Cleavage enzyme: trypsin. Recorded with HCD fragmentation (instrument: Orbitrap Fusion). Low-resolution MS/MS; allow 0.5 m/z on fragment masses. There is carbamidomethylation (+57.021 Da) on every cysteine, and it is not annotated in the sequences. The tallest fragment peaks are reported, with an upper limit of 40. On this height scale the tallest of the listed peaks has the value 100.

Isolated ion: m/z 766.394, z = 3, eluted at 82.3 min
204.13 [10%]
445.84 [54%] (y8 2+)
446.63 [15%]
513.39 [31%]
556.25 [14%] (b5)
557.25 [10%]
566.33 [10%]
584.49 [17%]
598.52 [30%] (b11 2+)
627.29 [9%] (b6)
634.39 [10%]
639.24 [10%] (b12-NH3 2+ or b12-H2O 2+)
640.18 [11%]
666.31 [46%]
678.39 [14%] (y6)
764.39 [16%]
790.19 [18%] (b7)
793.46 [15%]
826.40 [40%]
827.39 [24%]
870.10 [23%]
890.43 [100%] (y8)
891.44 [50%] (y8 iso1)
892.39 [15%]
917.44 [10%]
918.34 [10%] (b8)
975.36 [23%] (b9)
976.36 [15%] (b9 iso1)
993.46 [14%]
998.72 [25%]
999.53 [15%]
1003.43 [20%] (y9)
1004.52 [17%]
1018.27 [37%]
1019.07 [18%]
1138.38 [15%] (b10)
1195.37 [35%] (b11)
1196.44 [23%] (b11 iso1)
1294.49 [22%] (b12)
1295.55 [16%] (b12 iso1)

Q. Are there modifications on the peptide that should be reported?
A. Yes, list oxidation on M17.

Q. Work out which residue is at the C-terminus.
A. K = lysine.

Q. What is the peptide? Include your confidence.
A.
- TGHLFAYQGYGVIPDVM[+15.9949]TLAK	very strong, 99%

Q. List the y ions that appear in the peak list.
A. y6, y8 and y9.

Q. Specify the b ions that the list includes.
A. b5, b6, b7, b8, b9, b10, b11 and b12.

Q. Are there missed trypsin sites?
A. None.